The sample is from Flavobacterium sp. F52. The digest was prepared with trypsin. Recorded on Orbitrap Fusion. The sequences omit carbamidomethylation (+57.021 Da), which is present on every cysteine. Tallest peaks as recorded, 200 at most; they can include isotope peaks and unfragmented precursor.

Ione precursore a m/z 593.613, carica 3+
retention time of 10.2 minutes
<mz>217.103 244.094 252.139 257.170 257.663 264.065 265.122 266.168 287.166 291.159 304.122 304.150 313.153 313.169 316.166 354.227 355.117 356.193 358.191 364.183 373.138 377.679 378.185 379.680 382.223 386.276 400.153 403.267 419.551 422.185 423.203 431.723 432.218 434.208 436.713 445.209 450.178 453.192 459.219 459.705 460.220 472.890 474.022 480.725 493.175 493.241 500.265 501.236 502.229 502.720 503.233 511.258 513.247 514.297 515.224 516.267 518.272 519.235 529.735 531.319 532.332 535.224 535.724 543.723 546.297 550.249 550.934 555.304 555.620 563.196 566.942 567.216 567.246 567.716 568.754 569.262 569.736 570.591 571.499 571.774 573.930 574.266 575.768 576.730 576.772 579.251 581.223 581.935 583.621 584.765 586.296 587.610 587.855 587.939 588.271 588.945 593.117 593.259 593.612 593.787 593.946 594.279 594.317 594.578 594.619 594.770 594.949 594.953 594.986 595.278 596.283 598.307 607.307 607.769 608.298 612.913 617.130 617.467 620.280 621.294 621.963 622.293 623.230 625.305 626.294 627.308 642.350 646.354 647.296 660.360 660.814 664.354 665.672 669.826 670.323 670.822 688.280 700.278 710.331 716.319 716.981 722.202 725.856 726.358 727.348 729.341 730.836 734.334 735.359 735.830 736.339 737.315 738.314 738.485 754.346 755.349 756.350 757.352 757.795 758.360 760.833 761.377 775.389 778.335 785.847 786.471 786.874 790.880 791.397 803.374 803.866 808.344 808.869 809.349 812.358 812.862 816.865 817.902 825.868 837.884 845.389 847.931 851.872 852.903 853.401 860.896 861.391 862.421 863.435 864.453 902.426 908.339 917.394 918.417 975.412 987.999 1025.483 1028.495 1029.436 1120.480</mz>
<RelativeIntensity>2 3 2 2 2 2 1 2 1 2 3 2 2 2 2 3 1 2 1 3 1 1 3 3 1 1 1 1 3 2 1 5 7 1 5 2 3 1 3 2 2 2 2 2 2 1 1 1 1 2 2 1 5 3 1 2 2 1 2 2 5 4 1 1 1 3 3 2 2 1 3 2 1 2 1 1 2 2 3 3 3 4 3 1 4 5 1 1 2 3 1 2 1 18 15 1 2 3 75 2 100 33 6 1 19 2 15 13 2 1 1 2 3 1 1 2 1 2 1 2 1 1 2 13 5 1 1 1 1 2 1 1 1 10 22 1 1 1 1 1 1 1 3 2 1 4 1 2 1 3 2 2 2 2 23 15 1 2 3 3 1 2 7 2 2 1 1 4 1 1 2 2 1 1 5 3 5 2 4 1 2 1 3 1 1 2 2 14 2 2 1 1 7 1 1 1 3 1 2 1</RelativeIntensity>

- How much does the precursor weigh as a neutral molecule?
  A neutral mass of 1777.817 Da follows from (m/z − 1.00728) × 3.

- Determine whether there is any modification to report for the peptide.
  Nope.

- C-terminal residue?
  Lysine, i.e. K.

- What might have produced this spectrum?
  RPGAENEYSDEQKQK, near certain

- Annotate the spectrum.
  y3 +KQK (403.27); y4 +Q (531.32); y4++ (266.17); y5 +E (660.36); y6 +D (775.39); y7 +S (862.42); y7++ (431.72); y8 +Y (1025.48); y8++ (513.25); b4 (382.22); b5 +E (511.26); b6 +N (625.31); b6++ (313.15); b7 +E (754.35); b7++ (377.68); b8 +Y (917.39); b9++ +S (502.72); b14++ (816.87); y4-NH3 (514.30); y5-H2O (642.35); y6-NH3 (758.36); y6-NH3++ (379.68); y7-NH3 (845.39); y7-NH3++ (423.20); y9-H2O++ (568.75); b5-H2O (493.24); b6-H2O (607.31); b6-H2O++ (304.15); b7-NH3 (737.32); b14-NH3++ (808.34); prec-H2O+++ (587.61); prec-NH3+++ (587.94); prec+++ (593.61); prec-NH3+++ 13C (588.27); prec+++ 13C (593.95); prec+++ 13C2 (594.28); b7 13C (755.35); b7 13C2 (756.35)

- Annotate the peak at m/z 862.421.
  m/z: 862.421 | Ion: y7 | Description: the last 7 residues (SDEQKQK), charge 1+